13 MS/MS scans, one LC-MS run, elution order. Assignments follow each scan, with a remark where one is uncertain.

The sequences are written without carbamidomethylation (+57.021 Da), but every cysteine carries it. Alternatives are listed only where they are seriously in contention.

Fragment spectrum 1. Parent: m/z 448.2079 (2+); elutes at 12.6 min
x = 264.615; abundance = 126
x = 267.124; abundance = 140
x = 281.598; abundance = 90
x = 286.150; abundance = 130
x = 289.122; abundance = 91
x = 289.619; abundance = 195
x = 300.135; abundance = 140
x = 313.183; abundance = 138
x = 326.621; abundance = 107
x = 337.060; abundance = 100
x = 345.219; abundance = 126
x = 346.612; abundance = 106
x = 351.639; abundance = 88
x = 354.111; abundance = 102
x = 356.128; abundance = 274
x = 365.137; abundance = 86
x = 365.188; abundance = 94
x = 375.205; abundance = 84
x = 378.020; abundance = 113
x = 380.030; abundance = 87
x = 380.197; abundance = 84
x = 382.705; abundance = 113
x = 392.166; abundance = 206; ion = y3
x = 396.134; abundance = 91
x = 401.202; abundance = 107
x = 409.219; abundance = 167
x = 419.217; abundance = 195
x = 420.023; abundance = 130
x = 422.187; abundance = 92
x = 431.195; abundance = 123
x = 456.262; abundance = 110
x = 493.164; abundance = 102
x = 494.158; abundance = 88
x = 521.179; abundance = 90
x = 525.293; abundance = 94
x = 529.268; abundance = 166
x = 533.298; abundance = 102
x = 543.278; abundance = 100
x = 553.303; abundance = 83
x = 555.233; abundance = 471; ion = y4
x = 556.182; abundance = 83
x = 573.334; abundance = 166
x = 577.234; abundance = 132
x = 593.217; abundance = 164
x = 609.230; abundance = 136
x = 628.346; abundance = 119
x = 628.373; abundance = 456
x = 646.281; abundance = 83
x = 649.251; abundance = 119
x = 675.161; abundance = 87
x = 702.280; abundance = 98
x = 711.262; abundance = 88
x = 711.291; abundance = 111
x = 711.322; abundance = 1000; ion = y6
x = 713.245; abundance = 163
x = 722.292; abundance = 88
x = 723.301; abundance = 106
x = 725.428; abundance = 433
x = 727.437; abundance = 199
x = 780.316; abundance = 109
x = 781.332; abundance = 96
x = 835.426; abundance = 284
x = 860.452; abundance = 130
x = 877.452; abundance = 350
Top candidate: SPGVYGCR
Reliability: 90%
Runners-up: none found
Modifications: only the fixed ones; Calculated mass: 894.4018 Da; Explained intensity: 17%; Organism: Caulobacter vibrioides; Measured neutral mass: 894.401 Da

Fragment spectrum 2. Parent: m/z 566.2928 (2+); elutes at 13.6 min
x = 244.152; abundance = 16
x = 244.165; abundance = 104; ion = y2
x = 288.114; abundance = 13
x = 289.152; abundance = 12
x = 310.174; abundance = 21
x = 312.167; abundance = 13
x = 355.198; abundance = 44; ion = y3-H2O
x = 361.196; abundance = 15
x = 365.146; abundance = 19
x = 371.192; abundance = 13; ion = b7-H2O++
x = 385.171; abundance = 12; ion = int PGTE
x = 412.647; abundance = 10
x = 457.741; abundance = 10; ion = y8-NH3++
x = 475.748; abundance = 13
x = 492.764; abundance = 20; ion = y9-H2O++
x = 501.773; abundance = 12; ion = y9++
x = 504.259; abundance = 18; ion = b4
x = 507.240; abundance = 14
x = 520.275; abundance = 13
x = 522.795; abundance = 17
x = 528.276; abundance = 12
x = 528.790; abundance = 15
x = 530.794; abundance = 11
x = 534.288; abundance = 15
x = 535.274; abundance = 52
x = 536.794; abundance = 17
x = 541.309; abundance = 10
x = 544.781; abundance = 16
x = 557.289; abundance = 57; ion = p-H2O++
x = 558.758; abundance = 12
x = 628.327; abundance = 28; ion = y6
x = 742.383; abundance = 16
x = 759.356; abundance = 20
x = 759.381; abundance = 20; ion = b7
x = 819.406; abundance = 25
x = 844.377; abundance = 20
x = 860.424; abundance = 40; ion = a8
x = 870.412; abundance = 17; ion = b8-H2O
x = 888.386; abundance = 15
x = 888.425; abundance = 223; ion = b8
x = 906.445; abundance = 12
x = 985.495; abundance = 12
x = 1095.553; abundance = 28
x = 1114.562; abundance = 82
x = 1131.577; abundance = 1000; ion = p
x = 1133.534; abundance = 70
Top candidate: EAFRPGTEPK
Reliability: 90%
Runners-up: none found
Modifications: none; Calculated mass: 1130.5720 Da; Explained intensity: 72%; Organism: Caulobacter vibrioides; Measured neutral mass: 1130.571 Da

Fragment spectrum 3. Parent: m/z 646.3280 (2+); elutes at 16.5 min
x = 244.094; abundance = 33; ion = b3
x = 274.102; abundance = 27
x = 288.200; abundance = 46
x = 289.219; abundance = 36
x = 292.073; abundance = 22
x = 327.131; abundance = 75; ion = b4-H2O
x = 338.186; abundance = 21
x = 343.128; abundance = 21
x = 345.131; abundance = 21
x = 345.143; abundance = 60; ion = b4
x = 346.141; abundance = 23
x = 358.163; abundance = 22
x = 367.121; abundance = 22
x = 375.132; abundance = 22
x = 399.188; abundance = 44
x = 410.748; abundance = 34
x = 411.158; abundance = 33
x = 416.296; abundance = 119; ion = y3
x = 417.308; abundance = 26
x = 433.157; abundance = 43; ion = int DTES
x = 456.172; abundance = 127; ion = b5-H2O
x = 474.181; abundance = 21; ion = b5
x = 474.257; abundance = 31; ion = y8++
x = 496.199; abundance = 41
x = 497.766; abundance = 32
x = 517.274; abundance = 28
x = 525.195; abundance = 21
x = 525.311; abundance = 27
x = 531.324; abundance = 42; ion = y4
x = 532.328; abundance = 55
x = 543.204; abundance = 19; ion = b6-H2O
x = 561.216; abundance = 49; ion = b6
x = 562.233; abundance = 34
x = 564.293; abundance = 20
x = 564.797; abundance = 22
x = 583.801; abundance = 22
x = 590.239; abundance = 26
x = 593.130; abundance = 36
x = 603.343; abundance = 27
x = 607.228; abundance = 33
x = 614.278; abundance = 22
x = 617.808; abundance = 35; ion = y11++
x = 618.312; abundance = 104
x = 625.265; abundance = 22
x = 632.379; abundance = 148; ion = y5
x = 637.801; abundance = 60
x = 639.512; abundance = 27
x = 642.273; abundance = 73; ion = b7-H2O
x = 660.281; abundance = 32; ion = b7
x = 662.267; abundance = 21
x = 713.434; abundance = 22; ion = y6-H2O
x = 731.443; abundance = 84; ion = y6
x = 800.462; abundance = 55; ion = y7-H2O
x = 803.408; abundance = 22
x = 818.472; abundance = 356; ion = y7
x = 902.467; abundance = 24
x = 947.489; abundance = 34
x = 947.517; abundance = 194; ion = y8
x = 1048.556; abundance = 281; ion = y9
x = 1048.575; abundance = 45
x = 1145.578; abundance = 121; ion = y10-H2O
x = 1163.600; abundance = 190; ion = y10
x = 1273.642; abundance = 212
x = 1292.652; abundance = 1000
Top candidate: GADTESVTDLRK
Reliability: 99%
Runners-up: none found
Modifications: none; Calculated mass: 1290.6416 Da; Explained intensity: 48%; Organism: Caulobacter vibrioides; Measured neutral mass: 1290.641 Da

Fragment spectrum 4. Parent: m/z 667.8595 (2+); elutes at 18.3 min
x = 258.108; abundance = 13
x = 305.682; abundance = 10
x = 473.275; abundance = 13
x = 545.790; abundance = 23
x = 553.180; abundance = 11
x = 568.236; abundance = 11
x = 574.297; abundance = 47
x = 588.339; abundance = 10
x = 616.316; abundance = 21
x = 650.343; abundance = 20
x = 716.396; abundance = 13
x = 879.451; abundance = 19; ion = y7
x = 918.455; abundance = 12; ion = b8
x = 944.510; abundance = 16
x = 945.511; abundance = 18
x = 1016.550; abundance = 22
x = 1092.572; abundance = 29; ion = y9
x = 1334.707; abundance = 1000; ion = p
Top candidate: IEGRPYTTIER
Reliability: 90%
Runners-up: none found
Modifications: none; Calculated mass: 1333.6990 Da; Explained intensity: 81%; Organism: Caulobacter vibrioides; Measured neutral mass: 1333.704 Da

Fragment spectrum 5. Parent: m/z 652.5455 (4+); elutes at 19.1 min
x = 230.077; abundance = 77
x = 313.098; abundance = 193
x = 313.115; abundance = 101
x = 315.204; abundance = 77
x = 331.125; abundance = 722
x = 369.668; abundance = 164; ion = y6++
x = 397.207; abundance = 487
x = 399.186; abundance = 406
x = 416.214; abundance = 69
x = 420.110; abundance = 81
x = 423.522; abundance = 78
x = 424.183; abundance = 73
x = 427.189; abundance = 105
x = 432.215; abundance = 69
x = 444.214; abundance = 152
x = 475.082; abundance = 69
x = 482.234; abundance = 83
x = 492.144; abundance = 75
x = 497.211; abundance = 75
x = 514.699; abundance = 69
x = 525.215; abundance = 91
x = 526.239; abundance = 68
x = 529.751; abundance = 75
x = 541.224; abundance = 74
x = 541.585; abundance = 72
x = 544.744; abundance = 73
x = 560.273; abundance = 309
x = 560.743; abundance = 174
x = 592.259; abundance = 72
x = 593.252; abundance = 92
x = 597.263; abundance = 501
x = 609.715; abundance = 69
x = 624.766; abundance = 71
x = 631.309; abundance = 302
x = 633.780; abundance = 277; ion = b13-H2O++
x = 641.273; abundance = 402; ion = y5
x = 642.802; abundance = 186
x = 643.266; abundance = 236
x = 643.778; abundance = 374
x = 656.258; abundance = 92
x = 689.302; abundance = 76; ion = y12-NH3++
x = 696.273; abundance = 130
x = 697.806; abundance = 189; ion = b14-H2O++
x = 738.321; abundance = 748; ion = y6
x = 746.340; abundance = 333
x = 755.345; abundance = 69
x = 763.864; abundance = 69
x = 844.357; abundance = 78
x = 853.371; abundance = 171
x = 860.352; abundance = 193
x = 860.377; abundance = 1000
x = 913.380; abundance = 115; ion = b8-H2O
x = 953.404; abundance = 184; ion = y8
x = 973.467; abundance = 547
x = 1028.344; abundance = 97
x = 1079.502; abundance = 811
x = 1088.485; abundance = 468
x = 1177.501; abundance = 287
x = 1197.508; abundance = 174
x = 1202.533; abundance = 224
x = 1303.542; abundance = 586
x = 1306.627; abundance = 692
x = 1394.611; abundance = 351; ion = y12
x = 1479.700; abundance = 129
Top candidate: EDTCARPTPGAGAQIETNPGNCYK
Reliability: 60%
Runners-up: none found
Measured neutral mass: 2606.153 Da

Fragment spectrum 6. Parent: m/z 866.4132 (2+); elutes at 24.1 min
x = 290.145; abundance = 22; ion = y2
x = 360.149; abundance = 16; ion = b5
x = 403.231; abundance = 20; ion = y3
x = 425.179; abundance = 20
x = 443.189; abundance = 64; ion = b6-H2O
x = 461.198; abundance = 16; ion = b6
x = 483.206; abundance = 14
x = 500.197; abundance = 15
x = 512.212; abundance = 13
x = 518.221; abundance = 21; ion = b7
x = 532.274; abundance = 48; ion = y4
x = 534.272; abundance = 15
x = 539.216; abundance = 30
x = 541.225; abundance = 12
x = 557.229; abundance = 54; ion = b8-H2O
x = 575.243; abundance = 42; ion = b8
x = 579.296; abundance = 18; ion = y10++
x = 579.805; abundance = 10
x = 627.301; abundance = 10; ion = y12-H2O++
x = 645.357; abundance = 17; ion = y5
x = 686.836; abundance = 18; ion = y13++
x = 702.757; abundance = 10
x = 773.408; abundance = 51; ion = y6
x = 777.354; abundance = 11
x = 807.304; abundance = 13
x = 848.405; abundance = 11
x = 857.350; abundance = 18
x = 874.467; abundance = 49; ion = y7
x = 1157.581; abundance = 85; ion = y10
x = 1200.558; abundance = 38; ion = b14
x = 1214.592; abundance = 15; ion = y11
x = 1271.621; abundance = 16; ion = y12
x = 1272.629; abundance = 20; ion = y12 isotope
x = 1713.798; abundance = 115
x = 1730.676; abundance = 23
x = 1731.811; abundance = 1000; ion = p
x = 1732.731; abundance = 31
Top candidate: GGTGSTGGPGETQIEIDR
Reliability: 99%
Runners-up: none found
Modifications: none; Calculated mass: 1730.8071 Da; Explained intensity: 82%; Organism: Caulobacter vibrioides; Measured neutral mass: 1730.812 Da

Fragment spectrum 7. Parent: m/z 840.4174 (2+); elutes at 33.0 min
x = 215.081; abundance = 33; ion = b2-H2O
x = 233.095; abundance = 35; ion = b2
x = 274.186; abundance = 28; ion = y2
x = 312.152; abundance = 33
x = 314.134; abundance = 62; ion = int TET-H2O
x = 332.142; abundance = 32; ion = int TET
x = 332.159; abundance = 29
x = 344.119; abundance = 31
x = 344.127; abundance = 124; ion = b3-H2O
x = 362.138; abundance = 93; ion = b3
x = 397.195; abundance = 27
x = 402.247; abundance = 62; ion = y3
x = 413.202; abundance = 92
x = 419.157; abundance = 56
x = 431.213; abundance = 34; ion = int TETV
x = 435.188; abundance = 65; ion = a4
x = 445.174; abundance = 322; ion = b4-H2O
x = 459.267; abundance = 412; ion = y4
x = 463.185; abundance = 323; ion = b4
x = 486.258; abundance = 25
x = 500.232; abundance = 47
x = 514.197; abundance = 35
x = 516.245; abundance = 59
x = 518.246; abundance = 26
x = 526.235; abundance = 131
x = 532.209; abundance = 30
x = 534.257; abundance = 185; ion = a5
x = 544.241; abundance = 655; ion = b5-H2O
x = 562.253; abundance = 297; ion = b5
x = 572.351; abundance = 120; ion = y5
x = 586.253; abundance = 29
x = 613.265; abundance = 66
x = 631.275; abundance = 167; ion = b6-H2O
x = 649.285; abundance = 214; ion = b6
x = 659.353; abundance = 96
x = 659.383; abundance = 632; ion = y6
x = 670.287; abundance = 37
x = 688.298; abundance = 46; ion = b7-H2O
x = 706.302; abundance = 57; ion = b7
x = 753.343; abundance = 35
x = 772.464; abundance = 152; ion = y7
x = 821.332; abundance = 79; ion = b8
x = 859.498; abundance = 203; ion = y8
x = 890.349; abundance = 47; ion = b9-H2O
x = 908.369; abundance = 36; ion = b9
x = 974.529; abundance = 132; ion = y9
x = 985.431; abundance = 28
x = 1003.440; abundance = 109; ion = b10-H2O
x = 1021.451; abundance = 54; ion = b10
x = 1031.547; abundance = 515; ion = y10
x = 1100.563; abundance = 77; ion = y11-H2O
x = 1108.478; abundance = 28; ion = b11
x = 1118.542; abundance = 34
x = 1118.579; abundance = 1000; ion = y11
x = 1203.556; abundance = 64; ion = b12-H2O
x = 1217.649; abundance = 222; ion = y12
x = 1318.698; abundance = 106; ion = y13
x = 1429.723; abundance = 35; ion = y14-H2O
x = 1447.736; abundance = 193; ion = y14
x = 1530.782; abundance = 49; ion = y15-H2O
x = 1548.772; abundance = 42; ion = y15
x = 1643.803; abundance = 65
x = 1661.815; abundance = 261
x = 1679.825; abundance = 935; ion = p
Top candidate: MTETVSGDSISLGQVR
Reliability: 99%
Runners-up: none found
Modifications: none; Calculated mass: 1678.8196 Da; Explained intensity: 86%; Organism: Caulobacter vibrioides; Measured neutral mass: 1678.820 Da

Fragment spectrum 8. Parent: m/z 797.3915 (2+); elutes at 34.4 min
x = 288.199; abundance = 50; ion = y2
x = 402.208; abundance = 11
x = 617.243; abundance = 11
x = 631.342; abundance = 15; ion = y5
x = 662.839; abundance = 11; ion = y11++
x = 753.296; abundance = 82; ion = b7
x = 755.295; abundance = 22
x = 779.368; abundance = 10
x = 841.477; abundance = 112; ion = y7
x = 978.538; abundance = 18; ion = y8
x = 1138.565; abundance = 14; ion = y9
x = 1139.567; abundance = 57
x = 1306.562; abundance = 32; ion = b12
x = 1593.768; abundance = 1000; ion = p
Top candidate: GPDSVCHPLDLDLR
Reliability: 90%
Runners-up: none found
Modifications: only the fixed ones; Calculated mass: 1592.7617 Da; Explained intensity: 92%; Organism: Caulobacter vibrioides; Measured neutral mass: 1592.768 Da

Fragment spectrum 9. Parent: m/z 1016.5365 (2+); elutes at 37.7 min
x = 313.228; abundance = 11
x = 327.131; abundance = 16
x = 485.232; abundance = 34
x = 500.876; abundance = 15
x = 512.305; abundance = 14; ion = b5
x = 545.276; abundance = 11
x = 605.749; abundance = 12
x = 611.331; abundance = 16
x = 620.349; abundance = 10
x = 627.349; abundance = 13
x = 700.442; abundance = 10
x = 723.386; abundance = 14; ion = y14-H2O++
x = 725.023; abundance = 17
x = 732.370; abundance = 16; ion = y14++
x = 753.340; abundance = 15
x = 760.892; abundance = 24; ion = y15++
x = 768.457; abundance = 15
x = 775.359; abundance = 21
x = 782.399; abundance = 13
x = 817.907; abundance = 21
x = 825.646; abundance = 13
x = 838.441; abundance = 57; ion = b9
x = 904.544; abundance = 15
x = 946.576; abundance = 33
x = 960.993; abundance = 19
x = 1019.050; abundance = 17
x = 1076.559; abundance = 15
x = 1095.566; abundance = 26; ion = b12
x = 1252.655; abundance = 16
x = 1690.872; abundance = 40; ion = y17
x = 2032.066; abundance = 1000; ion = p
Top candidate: IIDGLGPDGVSAVSYEVGKR
Reliability: 90%
Runners-up: none found
Modifications: none; Calculated mass: 2031.0637 Da; Explained intensity: 76%; Organism: Caulobacter vibrioides; Measured neutral mass: 2031.058 Da

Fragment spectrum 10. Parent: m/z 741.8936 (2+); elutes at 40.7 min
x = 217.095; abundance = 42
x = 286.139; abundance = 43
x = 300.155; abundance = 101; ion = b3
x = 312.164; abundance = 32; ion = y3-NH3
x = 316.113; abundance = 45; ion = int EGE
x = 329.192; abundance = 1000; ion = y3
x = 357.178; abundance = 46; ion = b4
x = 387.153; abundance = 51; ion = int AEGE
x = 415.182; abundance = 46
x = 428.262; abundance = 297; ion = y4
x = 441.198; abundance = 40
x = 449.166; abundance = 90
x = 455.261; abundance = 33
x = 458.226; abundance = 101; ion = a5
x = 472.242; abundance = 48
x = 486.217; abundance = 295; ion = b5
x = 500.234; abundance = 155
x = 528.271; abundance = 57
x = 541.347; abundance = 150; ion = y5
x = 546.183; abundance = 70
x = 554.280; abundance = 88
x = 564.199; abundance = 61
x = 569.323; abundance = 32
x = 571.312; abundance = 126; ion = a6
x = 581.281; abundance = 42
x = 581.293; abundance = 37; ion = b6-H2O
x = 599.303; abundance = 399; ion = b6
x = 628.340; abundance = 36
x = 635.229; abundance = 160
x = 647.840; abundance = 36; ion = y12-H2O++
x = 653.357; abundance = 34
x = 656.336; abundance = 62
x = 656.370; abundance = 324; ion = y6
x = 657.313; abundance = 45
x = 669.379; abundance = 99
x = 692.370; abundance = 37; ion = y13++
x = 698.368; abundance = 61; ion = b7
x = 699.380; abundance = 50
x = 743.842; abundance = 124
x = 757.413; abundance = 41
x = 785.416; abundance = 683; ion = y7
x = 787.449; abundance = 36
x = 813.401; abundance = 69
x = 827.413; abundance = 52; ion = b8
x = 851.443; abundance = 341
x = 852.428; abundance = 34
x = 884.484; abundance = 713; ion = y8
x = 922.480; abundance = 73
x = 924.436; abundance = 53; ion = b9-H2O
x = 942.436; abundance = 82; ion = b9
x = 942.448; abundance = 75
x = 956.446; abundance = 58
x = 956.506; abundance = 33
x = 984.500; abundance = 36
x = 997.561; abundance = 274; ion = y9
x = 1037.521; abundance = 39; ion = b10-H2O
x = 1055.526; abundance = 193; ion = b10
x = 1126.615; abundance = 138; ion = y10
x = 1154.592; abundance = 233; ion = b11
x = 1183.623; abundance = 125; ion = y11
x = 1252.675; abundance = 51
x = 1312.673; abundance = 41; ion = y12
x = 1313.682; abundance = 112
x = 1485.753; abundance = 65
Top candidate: VAEGEIVEDLVPGR
Reliability: 99%
Runners-up: none found
Modifications: none; Calculated mass: 1481.7726 Da; Explained intensity: 70%; Organism: Caulobacter vibrioides; Measured neutral mass: 1481.773 Da

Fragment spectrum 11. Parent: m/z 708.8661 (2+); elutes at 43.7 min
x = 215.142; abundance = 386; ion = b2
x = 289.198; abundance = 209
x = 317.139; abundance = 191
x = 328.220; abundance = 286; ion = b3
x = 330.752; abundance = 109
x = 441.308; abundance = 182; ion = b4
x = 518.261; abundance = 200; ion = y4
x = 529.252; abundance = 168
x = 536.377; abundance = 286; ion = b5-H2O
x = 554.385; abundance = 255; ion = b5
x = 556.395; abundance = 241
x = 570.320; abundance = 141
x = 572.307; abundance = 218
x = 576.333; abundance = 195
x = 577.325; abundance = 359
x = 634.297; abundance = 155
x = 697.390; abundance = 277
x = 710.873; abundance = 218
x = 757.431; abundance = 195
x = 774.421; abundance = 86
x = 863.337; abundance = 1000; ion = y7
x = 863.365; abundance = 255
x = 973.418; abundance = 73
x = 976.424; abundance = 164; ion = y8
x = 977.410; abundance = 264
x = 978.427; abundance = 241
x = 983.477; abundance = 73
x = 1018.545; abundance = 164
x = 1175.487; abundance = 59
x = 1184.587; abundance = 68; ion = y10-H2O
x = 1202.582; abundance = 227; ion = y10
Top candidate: TLLLIDDDDDLR
Reliability: 90%
Runners-up: none found
Modifications: none; Calculated mass: 1415.7144 Da; Explained intensity: 44%; Organism: Caulobacter vibrioides; Measured neutral mass: 1415.718 Da

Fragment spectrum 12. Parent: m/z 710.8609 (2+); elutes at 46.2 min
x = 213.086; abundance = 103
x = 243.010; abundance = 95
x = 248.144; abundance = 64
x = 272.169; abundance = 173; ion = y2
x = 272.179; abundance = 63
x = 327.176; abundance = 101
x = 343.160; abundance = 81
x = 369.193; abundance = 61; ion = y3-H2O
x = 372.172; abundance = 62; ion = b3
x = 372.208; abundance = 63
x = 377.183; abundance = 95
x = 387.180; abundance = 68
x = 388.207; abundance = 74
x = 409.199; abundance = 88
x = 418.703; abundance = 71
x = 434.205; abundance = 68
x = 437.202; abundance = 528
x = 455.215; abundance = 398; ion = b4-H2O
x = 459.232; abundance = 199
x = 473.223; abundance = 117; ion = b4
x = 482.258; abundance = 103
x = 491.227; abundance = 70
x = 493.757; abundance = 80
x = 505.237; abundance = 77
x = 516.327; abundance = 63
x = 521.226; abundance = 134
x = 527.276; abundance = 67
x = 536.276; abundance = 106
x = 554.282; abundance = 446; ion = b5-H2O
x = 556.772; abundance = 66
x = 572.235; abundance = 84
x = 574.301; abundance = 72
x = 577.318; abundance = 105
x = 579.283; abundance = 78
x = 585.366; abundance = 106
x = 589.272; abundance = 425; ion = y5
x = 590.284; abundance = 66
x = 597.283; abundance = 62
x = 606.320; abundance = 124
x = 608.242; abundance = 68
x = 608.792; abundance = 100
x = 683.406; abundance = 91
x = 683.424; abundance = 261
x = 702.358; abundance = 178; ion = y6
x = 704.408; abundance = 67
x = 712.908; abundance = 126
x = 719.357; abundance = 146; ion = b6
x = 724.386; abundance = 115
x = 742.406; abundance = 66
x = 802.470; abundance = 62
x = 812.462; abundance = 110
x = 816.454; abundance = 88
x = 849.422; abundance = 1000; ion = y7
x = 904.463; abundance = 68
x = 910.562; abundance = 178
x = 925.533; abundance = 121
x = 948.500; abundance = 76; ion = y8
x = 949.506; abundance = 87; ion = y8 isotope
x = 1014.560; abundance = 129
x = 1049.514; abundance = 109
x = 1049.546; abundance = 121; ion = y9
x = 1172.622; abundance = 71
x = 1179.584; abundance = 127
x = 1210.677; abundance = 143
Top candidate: EIETVFLMADPR
Reliability: 99%
Runners-up: none found
Modifications: none; Calculated mass: 1419.7068 Da; Explained intensity: 38%; Organism: Caulobacter vibrioides; Measured neutral mass: 1419.707 Da

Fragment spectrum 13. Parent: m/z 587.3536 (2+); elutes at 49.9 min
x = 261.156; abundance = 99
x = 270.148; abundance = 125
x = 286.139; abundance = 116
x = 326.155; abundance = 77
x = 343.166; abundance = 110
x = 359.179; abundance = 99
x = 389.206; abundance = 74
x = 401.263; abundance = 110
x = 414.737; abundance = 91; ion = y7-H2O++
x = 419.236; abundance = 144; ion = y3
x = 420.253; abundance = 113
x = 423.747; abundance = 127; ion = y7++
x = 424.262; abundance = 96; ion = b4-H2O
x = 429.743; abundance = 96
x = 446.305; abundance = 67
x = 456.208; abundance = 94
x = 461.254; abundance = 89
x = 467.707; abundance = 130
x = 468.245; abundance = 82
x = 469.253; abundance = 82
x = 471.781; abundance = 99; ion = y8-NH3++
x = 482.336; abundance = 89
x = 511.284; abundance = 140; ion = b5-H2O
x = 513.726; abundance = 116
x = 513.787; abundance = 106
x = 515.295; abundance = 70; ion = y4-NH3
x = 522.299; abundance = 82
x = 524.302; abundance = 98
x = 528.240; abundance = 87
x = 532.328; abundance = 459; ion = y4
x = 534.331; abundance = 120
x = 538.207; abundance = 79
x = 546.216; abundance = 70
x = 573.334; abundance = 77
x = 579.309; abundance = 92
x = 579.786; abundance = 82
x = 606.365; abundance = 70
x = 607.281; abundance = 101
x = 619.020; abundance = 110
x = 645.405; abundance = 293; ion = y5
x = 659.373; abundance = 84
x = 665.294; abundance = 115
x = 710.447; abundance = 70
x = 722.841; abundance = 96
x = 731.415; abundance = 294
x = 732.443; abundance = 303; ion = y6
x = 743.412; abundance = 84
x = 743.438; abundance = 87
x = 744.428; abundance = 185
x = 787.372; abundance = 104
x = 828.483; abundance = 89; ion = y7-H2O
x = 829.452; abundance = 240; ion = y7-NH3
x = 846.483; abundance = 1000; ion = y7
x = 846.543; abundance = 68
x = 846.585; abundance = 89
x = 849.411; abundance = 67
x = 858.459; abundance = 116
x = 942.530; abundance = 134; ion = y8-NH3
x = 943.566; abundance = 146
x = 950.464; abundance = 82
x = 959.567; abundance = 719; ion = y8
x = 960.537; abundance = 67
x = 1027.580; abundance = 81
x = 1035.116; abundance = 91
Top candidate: TLINSIIPFR
Reliability: 99%
Runners-up: none found
Modifications: none; Calculated mass: 1172.6917 Da; Explained intensity: 45%; Organism: Caulobacter vibrioides; Measured neutral mass: 1172.693 Da

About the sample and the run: Species of origin: Caulobacter vibrioides NA1000. Sample conditions: strain: NA1000; medium: PYE. Proteolytic enzyme: trypsin. Instrument | timsTOF Pro.